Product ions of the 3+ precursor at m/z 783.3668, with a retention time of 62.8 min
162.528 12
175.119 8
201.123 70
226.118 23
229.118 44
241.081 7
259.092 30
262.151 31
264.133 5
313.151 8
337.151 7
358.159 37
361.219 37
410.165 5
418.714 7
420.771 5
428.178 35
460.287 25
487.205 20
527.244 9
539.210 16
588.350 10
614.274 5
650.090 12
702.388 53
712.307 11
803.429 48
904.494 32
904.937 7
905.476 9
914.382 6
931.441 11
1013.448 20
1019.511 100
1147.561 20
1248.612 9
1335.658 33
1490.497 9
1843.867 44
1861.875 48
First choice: DLEEPQSDVSTQDTTNQVVSR
Confidence: 99%
Other candidates: none close
Precursor mass error: +0.4 ppm
Bonds covered: 17 of 20
Observed mass: 2347.079 Da
Marked peaks:
mz,ion
1019.511,y9
201.123,a2
702.388,y6
1861.875,y17
803.429,y7
1843.867,y17-H2O
229.118,b2
361.219,y3
358.159,b3
428.178,internal PQSD
1335.658,y12
904.494,y8
262.151,y2
259.092,internal EE
460.287,y4
226.118,internal PQ
487.205,b4
1013.448,b9
1147.561,y10
931.441,y17++
712.307,b6
588.350,y5
527.244,internal PQSDV
1248.612,y11
175.119,y1
313.151,internal PQS
241.081,internal EE-H2O
914.382,b8
614.274,internal PQSDVS

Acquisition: Material from Carassius carassius was analysed. Experimental condition: material: brain; extract: phosphopeptides (TiO2 enrichment). Proteins were cut into peptides with trypsin. The measurements were made on Q Exactive.